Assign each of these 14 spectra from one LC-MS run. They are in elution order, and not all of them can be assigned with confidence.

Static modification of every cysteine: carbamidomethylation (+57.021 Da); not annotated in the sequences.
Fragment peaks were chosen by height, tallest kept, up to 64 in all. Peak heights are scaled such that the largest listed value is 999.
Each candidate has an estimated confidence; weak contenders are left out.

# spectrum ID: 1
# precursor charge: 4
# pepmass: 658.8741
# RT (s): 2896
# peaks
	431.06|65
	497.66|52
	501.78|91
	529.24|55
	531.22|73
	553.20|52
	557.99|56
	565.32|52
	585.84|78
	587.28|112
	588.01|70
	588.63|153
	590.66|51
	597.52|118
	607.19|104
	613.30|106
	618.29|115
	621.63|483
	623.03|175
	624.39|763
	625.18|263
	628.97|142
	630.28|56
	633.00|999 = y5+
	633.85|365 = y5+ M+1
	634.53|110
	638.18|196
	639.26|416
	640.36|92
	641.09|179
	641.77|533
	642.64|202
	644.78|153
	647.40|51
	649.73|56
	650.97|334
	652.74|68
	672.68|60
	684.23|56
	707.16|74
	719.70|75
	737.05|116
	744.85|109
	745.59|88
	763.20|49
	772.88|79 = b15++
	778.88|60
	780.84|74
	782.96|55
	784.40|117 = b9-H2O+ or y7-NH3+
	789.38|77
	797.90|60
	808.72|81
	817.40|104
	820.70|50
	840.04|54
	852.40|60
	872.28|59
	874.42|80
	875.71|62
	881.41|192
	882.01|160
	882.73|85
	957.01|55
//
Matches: {"STSSLSAAPSLLLRCISSAPFLLLK": "uncertain, 45%", "something unlisted": "uncertain, 55%"}

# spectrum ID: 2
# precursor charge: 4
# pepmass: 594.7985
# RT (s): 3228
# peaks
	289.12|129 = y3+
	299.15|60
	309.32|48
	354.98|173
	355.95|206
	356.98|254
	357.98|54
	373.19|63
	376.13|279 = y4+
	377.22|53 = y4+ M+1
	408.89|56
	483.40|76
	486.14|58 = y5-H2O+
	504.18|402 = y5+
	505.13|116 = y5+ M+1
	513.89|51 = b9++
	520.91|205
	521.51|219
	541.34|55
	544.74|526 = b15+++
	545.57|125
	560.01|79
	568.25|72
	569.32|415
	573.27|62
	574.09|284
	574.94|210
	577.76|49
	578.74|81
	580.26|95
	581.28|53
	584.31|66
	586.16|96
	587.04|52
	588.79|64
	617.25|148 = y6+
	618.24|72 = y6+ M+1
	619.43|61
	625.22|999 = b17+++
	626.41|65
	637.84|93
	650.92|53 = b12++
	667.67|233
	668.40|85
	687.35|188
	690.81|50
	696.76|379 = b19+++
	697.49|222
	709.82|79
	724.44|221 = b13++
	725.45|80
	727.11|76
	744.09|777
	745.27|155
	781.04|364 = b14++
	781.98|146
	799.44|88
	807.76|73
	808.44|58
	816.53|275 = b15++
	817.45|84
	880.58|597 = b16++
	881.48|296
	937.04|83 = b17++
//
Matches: {"RDEAEKTPVGGCFLAQLQSGGR": "probable, 90%"}
PTMs: only the fixed ones | Monoisotopic mass: 2375.1652 Da | Mass error: -0.1 ppm | Intensity explained: 44%

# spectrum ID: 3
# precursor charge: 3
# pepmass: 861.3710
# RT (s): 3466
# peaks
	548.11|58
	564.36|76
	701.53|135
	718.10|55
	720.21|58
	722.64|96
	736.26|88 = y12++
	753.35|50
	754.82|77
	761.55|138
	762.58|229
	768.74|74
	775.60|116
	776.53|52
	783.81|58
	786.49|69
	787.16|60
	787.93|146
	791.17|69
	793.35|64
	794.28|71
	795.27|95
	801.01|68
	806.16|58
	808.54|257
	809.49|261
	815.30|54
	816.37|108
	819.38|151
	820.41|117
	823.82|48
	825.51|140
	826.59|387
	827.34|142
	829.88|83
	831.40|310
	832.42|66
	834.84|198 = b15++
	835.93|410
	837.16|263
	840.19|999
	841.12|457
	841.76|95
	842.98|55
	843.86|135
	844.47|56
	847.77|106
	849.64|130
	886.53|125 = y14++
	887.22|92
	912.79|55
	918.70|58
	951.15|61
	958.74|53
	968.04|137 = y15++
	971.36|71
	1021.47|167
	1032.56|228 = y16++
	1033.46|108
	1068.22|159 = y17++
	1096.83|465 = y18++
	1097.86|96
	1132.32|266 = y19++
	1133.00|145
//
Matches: {"YGVAGAEYWDNNDGRDYSLTCR": "probable, 90%"}
PTMs: only the fixed ones | Monoisotopic mass: 2581.0928 Da | Mass error: -0.6 ppm | Intensity explained: 18%

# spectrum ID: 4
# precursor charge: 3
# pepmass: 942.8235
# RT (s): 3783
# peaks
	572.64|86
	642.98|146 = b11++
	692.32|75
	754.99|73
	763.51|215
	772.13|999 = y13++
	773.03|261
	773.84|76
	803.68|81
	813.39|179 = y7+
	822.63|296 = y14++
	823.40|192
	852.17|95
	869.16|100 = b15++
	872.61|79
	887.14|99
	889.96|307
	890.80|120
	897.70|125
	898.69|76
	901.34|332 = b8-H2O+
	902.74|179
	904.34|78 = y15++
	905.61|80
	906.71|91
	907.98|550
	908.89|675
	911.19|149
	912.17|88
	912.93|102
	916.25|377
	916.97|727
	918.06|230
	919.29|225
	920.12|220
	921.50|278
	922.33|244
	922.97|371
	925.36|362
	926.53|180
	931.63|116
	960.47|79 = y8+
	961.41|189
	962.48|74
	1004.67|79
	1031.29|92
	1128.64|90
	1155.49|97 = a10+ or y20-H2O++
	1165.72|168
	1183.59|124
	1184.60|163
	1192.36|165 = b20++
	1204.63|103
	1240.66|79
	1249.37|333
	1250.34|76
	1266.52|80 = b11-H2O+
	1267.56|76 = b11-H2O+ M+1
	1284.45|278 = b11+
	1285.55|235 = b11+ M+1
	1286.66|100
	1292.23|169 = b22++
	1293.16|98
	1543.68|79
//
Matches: {"FTHLGHILTYTPQNNEFQLQLSPK": "probable, 90%"}
PTMs: none | Monoisotopic mass: 2825.4501 Da | Mass error: -0.5 ppm | Intensity explained: 27%

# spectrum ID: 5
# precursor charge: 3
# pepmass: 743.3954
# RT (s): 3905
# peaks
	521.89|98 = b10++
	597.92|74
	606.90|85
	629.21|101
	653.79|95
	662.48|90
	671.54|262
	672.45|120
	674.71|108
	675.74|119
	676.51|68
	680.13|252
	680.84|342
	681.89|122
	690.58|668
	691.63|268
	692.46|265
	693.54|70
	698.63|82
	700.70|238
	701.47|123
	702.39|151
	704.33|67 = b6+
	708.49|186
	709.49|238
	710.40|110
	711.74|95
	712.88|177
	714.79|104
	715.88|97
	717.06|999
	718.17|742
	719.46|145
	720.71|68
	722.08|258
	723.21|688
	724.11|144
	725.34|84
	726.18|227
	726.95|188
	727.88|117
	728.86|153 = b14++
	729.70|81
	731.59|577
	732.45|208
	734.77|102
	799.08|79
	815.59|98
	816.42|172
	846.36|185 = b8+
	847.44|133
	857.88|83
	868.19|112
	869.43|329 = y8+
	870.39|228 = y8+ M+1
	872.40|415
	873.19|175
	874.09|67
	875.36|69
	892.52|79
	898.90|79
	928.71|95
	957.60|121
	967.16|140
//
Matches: {"RFSTPDAAPVSTEPAWLALAK": "probable, 85%", "FSTPDAAPVSTEPAWLALAKR": "outside chance, 5%"}
More than one sequence is compatible with the scan.
PTMs: none | Monoisotopic mass: 2227.1637 Da | Mass error: +0.3 ppm | Intensity explained: 9%

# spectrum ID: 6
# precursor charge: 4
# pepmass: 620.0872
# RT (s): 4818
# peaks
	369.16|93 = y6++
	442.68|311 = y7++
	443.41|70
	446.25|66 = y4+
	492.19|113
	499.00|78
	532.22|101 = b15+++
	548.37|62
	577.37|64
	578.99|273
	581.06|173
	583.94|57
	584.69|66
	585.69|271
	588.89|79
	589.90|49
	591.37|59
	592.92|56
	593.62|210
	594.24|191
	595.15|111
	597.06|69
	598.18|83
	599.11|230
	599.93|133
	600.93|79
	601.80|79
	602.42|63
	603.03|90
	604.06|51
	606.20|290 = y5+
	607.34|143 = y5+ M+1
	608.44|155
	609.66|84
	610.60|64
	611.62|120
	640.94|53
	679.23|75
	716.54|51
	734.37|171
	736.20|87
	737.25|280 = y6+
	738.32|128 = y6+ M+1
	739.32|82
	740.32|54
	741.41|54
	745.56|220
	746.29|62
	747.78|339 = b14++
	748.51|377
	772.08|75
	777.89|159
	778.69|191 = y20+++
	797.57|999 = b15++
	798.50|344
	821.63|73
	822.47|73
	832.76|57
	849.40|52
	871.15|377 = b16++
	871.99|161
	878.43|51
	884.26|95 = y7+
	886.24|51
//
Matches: {"GSVSLKELNARPLEVFMCSVLK": "secure, 99%"}
PTMs: only the fixed ones | Monoisotopic mass: 2476.3182 Da | Mass error: +0.6 ppm | Intensity explained: 38%

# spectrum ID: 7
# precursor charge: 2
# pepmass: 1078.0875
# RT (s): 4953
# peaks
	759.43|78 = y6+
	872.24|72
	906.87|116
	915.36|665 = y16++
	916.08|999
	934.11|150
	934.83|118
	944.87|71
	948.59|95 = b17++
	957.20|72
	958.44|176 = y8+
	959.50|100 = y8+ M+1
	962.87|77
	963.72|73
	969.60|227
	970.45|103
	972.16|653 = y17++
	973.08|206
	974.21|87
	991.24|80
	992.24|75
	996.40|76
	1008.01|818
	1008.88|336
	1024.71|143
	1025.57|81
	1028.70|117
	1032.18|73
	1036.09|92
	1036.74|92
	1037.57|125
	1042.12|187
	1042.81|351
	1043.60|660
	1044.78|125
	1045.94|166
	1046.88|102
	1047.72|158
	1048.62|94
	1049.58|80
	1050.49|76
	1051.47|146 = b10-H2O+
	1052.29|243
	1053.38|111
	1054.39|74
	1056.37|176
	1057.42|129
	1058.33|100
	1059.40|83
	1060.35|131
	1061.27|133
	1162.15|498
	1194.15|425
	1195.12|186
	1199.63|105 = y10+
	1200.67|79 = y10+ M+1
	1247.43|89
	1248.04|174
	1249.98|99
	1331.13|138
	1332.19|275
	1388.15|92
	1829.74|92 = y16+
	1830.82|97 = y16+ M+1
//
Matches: {"LVLPSGMEELQAQLEKELK": "probable, 90%"}
PTMs: none | Monoisotopic mass: 2154.1606 Da | Mass error: -0.1 ppm | Intensity explained: 19%

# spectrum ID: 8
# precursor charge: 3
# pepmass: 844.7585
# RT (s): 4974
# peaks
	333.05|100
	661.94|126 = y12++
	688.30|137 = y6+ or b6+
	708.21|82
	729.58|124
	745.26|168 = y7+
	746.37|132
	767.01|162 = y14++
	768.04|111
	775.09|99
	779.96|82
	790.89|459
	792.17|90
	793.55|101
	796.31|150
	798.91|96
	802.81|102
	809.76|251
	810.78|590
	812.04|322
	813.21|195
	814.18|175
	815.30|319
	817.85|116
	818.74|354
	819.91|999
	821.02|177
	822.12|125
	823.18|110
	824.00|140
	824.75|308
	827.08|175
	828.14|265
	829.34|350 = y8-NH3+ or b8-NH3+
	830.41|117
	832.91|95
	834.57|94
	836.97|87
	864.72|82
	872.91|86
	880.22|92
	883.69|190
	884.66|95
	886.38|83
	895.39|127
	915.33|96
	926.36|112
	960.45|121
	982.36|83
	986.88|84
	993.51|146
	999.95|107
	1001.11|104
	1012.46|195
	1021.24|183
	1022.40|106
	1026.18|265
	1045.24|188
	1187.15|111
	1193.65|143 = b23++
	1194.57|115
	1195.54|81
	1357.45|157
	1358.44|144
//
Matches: {"LSLVCDSAPGPITM(ox)DLTGDLEALK": "uncertain, 60%", "something unlisted": "uncertain, 40%"}

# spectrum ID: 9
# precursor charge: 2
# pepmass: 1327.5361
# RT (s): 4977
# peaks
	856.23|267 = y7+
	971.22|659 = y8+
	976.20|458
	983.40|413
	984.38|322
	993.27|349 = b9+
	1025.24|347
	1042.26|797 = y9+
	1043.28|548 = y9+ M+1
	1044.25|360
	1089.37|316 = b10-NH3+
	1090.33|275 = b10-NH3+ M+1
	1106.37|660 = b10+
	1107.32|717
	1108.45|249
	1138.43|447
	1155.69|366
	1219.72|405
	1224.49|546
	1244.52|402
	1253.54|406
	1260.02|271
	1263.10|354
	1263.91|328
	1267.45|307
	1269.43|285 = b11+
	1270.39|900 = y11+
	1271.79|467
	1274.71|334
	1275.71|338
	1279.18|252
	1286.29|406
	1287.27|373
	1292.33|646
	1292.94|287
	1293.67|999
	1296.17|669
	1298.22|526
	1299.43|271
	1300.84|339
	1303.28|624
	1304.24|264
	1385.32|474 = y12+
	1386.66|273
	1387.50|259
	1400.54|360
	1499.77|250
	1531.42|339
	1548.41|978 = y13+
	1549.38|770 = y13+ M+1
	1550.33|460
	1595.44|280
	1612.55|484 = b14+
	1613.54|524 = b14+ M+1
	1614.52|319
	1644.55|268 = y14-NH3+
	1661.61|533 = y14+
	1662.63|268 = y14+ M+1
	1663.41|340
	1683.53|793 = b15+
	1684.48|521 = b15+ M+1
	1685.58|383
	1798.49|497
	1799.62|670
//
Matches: {"SYLVDNDGEIYDDIADGCIYDND": "probable, 90%"}
PTMs: only the fixed ones | Monoisotopic mass: 2653.0650 Da | Mass error: -2.8 ppm | Intensity explained: 37%

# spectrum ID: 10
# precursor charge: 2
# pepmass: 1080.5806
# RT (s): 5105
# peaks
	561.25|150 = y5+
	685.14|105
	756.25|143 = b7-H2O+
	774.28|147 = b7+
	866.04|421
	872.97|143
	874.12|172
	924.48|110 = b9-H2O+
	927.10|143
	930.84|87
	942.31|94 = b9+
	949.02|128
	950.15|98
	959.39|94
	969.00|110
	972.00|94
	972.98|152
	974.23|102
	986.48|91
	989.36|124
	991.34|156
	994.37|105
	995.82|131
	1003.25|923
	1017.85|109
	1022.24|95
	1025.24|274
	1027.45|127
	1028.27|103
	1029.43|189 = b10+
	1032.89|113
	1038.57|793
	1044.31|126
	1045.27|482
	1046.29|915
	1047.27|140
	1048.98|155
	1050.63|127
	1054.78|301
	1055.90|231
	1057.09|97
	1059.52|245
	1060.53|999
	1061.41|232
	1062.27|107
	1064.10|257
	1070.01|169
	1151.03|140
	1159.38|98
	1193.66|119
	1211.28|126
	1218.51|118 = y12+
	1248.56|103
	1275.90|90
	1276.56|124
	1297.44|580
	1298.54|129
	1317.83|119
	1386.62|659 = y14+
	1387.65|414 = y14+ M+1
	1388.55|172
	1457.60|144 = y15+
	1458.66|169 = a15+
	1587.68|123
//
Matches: {"SLLFLEAPASGEASLLSEGLR": "probable, 90%"}
PTMs: none | Monoisotopic mass: 2159.1474 Da | Mass error: -0.3 ppm | Intensity explained: 17%

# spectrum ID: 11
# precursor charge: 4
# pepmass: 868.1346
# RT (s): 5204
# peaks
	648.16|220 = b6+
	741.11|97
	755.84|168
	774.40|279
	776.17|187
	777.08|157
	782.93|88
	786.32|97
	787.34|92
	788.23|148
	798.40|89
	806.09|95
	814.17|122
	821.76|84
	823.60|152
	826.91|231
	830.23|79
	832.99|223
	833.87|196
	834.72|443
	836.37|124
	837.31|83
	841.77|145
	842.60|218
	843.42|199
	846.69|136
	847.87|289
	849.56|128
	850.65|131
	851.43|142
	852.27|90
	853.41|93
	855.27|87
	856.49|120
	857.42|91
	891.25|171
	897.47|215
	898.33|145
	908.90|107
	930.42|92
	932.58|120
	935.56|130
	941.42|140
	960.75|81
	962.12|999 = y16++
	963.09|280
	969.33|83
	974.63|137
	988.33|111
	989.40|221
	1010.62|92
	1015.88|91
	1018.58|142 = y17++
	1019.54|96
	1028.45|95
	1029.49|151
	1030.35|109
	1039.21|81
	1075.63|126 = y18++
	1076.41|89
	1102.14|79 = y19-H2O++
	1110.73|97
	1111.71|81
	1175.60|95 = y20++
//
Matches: {"ADYQAVDDEIEANIEEIDANEEDIDDGFRR": "probable, 90%"}
PTMs: none | Monoisotopic mass: 3468.5077 Da | Mass error: +0.5 ppm | Intensity explained: 17%

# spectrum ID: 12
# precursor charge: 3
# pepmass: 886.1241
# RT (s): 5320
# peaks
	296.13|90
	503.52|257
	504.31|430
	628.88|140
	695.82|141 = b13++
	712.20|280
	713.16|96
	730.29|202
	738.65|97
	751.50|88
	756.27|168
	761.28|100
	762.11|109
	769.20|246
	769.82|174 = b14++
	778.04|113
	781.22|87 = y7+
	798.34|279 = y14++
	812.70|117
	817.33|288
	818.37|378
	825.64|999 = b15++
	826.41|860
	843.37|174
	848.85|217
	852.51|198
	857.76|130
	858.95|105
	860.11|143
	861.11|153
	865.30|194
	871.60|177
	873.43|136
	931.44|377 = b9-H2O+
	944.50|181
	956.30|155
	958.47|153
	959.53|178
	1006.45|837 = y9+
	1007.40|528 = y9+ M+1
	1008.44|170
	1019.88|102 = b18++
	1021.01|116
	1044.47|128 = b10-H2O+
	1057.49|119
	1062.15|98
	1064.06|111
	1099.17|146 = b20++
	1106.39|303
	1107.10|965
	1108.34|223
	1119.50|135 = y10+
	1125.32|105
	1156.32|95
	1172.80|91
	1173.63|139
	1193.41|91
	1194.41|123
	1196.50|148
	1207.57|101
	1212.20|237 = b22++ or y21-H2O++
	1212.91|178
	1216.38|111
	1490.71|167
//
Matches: {"GASENSFQQLAKEFLPQYSALISK": "probable, 90%"}
PTMs: none | Monoisotopic mass: 2655.3544 Da | Mass error: -1.5 ppm | Intensity explained: 30%

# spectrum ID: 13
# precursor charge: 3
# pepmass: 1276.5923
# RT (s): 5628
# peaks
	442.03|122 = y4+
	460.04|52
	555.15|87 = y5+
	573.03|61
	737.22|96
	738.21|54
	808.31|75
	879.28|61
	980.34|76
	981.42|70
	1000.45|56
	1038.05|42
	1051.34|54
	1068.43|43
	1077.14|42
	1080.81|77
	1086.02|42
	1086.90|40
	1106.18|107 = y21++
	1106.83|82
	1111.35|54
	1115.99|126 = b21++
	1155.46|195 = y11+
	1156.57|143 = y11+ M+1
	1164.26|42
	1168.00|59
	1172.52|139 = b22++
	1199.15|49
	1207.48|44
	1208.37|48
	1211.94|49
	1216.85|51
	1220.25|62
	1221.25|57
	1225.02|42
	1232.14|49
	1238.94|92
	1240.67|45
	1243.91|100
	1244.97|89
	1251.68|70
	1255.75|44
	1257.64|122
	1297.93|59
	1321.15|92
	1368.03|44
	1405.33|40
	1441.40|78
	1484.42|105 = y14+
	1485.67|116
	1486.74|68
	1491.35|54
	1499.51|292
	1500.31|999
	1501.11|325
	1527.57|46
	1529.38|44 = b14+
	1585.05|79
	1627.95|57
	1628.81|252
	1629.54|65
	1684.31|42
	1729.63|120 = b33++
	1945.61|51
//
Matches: {"GGSEDPEESWENLVSDEDLAALSLEPTSAEDLAPVR": "uncertain, 60%", "something unlisted": "uncertain, 40%"}

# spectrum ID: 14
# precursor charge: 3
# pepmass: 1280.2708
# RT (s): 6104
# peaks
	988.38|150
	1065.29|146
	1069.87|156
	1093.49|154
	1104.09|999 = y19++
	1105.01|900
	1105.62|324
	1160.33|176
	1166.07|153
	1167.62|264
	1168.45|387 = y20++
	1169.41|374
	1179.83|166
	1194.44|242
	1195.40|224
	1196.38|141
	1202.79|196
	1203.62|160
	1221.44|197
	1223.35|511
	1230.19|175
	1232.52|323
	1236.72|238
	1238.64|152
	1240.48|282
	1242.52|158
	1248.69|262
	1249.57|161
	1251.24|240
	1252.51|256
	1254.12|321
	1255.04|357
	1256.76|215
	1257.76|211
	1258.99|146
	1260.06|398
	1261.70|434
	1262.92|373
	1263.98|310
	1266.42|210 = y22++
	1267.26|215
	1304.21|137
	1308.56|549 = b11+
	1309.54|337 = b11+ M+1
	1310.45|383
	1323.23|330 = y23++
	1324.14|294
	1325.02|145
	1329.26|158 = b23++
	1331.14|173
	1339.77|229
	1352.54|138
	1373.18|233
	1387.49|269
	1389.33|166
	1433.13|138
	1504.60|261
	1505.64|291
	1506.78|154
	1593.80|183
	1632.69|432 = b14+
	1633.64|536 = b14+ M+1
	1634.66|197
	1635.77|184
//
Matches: {"(pyro)-QLETVRELLENPVQPINDMSYFGCLDSVMENSK": "uncertain, 60%", "something unlisted": "uncertain, 40%"}

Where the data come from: Digestion enzyme: trypsin. Tandem mass spectra were obtained by CID. Expect fragment mass errors of up to 0.5 m/z.